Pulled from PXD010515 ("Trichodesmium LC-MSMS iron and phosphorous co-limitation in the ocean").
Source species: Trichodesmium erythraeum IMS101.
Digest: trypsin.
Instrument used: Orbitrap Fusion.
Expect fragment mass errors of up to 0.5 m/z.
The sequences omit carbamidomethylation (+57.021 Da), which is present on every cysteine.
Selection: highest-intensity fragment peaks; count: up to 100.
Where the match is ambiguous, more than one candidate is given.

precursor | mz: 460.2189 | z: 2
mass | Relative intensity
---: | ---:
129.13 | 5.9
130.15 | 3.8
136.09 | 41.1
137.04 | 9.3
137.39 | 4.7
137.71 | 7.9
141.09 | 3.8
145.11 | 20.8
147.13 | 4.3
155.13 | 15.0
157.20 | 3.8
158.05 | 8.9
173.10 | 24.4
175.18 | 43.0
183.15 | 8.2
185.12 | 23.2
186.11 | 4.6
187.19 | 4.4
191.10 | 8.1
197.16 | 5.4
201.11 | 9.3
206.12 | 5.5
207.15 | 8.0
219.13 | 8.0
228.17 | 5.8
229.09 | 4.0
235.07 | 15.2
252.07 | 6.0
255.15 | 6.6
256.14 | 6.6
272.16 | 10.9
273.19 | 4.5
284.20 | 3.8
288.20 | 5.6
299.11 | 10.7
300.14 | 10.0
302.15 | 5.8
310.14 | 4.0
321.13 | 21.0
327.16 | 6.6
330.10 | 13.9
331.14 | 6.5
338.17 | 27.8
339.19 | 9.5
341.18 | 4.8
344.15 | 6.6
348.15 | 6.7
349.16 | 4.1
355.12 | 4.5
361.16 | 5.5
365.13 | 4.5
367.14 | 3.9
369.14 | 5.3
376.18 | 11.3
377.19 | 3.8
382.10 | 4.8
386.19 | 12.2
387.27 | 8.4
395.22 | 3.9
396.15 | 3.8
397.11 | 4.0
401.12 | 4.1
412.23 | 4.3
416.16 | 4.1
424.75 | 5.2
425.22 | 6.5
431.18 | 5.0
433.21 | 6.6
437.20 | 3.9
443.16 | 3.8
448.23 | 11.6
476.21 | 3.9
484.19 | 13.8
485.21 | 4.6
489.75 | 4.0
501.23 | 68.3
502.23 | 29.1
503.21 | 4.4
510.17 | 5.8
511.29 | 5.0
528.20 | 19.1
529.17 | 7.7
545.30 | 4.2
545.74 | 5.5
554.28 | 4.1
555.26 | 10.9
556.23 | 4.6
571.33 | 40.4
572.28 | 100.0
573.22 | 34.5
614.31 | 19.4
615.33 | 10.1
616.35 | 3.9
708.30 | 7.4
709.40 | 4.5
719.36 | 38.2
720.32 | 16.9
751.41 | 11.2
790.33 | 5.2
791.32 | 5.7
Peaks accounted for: 175.18 is y1+ +R; 338.17 is y2+ +Y; 501.23 is y3+ +Y; 572.28 is y4+ +A; 719.36 is y5+ +F; 790.33 is y6+ +A; 201.11 is b2+ +EA; 348.15 is b3+ +F; 158.05 is y1-NH3+; 321.13 is y2-NH3+; 484.19 is y3-NH3+; 555.26 is y4-NH3+; 183.15 is b2-H2O+; 330.10 is b3-H2O+; 173.10 is a2+; 136.09 is imm. Y; 485.21 is y3-NH3+ M+1; 502.23 is y3+ M+1; 556.23 is y4-NH3+ M+1; 573.22 is y4+ M+1; 720.32 is y5+ M+1
Ranked matches:
- EAFAYYR, probability 99%
Modified residues: none
Chemical formula: C44H58N10O12
Precursor error: -0.3 ppm
Bonds covered: 6 of 6
Protein's organism: Trichodesmium erythraeum
Neutral mass: 918.423 Da
Residues whose order the peaks leave open: none